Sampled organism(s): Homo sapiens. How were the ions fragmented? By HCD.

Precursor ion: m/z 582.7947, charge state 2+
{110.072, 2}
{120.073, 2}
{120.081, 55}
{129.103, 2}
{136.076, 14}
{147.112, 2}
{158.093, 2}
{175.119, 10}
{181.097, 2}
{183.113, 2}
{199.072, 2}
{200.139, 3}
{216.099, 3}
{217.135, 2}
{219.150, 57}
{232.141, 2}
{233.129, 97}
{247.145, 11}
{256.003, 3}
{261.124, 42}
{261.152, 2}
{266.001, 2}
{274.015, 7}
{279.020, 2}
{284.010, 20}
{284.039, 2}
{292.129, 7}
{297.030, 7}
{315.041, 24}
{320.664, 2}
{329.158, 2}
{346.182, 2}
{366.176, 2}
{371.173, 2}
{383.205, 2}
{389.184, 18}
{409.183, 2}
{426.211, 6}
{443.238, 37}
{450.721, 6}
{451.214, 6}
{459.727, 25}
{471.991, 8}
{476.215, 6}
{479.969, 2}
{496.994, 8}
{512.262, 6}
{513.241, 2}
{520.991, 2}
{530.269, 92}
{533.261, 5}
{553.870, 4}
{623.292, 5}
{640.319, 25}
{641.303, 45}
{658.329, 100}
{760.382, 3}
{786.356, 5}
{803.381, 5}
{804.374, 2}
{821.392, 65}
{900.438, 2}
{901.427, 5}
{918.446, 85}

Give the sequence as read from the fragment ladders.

The neutral mass of the precursor (m/z 582.7947, 2+) is 1163.575 Da.

Here is the y series, read from the C-terminus and starting from water plus a proton (19.018):
y1 175.119: +156.101 = R
y2 232.141: +57.022 = G
y3 346.182: +114.041 = N
y4 443.238: +97.056 = P
y5 530.269: +87.031 = S
y6 658.329: +128.060 = Q
y7 821.392: +163.063 = Y
y8 918.446: +97.054 = P
From the end of the y ladder to the whole peptide (MH+): 246.14 = possibly F + V (order not shown)

Together the steps give [gap 246.14]PYQSPNGR, with each open stretch written as its mass.

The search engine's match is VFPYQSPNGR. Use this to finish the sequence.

Gap 246.14 -> VF (246.137)
Total: 1163.572 Da calculated, 1163.575 Da from the precursor.

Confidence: 99%
Labelled peaks: 175.119 (y1+); 232.141 (y2+); 346.182 (y3+); 443.238 (y4+); 530.269 (y5+); 658.329 (y6+); 821.392 (y7+); 918.446 (y8+); 459.727 (y8++); 533.261 (y9++); 247.145 (b2+); 158.093 (y1-NH3+); 329.158 (y3-NH3+); 426.211 (y4-NH3+); 512.262 (y5-H2O+); 513.241 (y5-NH3+); 640.319 (y6-H2O+); 641.303 (y6-NH3+); 320.664 (y6-H2O++); 803.381 (y7-H2O+); 900.438 (y8-H2O+); 901.427 (y8-NH3+); 450.721 (y8-H2O++); 451.214 (y8-NH3++); 219.150 (a2+); 216.099 (QS internal); 233.129 (PY-CO internal); 261.124 (PY internal); 292.129 (YQ internal); 389.184 (PYQ internal); 476.215 (PYQS internal); 120.081 (imm(F)); 136.076 (imm(Y))